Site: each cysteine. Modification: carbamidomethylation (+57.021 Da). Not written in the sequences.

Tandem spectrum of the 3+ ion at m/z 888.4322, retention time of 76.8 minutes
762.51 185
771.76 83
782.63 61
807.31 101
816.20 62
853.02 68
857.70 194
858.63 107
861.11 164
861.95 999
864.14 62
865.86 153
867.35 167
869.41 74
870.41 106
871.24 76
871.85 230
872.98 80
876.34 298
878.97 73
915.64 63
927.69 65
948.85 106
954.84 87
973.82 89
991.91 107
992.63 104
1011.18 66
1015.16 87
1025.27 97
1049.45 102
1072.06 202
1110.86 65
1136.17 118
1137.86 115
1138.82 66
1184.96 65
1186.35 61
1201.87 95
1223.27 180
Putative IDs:
- ELEEISERLEEAGGATSVQIEMNK as its M+1 isotope [toss-up]
Precursor neutral mass: 2662.275 Da (M+1 peak)
Ion assignments:
762.51 185 y6
771.76 83 b14^2+
782.63 61 y15^2+
807.31 101 unknown
816.20 62 unknown
853.02 68 unknown
857.70 194 unknown
858.63 107 unknown
861.11 164 unknown
861.95 999 unknown
864.14 62 unknown
865.86 153 unknown
867.35 167 unknown
869.41 74 unknown
870.41 106 unknown
871.24 76 unknown
871.85 230 unknown
872.98 80 unknown
876.34 298 unknown
878.97 73 unknown
915.64 63 unknown
927.69 65 unknown
948.85 106 unknown
954.84 87 unknown
973.82 89 unknown
991.91 107 unknown
992.63 104 unknown
1011.18 66 unknown
1015.16 87 b19^2+
1025.27 97 y19^2+
1049.45 102 y9
1072.06 202 unknown
1110.86 65 unknown
1136.17 118 b21^2+
1137.86 115 unknown
1138.82 66 unknown
1184.96 65 unknown
1186.35 61 unknown
1201.87 95 b22^2+ or y22-H2O^2+
1223.27 180 unknown

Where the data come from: Sampled organism(s): Mus musculus. Soleus muscle proteins, apparently split into soluble and insoluble fractions, tryptic digestion, LC-MS/MS data-dependent acquisition on LTQ Orbitrap Elite; Mascot search against UniProt, 1% FDR; label-free quantification in Progenesis. The peptides come from proteins digested with trypsin. Instrument: LTQ Orbitrap Elite; fragmentation: CID. Fragment tolerance: 0.5 m/z.